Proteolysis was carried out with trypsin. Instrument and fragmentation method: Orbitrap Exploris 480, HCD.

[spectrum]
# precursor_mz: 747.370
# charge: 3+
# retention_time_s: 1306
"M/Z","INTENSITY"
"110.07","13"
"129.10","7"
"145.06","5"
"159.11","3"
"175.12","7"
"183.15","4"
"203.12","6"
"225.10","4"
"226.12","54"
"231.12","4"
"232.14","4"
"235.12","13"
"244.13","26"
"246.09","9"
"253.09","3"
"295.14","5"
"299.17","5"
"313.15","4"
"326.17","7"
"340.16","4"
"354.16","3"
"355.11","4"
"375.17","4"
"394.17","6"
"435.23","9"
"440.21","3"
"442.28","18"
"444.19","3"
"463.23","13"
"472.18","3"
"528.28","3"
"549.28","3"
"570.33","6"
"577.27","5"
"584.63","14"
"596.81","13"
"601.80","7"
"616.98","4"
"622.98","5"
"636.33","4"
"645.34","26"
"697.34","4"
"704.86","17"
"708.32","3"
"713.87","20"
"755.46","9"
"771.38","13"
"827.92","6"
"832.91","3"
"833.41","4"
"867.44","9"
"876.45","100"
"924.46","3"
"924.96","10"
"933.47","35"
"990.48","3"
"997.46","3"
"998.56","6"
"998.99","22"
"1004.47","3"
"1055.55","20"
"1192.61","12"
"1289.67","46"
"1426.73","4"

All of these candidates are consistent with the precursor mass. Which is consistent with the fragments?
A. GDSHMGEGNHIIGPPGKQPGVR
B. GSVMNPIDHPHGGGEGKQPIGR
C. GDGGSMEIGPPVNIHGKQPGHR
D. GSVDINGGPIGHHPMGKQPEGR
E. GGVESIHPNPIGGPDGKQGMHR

GSVMNPIDHPHGGGEGKQPIGR, choice B. The number of matched b and y ions is 1 for A, 21 for B, 1 for C, 6 for D and 1 for E.

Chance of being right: 0.99
Annotated peaks: 175.12: y1; 232.14: y2; 442.28: y4; 570.33: y5; 755.46: y7; 1055.55: y11; 528.28: y11^2+; 1192.61: y12; 596.81: y12^2+; 1289.67: y13; 645.34: y13^2+; 1426.73: y14; 713.87: y14^2+; 771.38: y15^2+; 827.92: y16^2+; 876.45: y17^2+; 933.47: y18^2+; 998.99: y19^2+; 145.06: b2; 244.13: b3; 375.17: b4; 636.33: y13-H2O^2+; 704.86: y14-H2O^2+; 867.44: y17-H2O^2+; 924.46: y18-H2O^2+; 924.96: y18-NH3^2+; 990.48: y19-NH3^2+; 226.12: b3-H2O; 472.18: b5-NH3; 203.12: int(VM-CO); 225.10: int(DH-CO); 231.12: int(VM); 235.12: int(HP); 246.09: int(MN); 253.09: int(DH); 326.17: int(PID); 440.21: int(NPID); 463.23: int(PIDH); 697.34: int(PIDHPH); 110.07: imm. H